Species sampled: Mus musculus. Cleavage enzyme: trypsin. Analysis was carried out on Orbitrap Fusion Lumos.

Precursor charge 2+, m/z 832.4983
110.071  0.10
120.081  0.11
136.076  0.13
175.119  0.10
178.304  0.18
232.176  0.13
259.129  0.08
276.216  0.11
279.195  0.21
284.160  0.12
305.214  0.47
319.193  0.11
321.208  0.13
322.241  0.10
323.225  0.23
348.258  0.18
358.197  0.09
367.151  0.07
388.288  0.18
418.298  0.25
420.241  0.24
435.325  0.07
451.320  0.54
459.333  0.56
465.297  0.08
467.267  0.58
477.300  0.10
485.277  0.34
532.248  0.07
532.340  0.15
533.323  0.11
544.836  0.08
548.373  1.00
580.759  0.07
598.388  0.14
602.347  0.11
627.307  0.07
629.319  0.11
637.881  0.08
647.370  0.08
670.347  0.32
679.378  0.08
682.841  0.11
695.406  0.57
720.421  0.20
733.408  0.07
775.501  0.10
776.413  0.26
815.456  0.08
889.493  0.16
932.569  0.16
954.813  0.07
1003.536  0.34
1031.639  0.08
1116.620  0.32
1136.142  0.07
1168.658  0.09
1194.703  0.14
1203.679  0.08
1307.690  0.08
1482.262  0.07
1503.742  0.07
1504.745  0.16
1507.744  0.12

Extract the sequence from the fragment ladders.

The precursor m/z of 832.4983 at charge 2+ translates to a neutral mass of 1662.982 Da.

The y series goes from the C-terminus, and its starting value is water plus a proton (19.018):
y1 451.320: +432.302 = K(+304.21)
y2 548.373: +97.053 = P
y4 775.501: +227.128 = a gap that could be A + R, or L/I + N, or Q + V
Intact peptide (MH+) less the final y ion: 888.49 = a stretch of undetermined residues

b ladder as read from the N-terminus, with a proton (1.007) as the base:
b1 420.241: +419.234 = D with the terminal +304.21
b2 533.323: +113.082 = L/I
b3 647.370: +114.047 = N
b4 776.413: +129.043 = E
b5 889.493: +113.080 = L/I
b6 1003.536: +114.043 = N
b7 1116.620: +113.084 = L/I
Going from the last b ion to the whole peptide (MH+ minus water): 529.36 = a gap that could be K(+304.21) + P

Calculated mass 1662.980 Da; matched peptide (+304.21)-DINELNLPK(+304.21). Note that the steps do not separate L from I.

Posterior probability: 99%
Annotation: y2 (548.37), y1 (451.32), intact tag (305.21), b6 (1003.54), b7 (1116.62), b4 (776.41), b1 (420.24), b5 (889.49), b2 (533.32), y4 (775.50), b3 (647.37)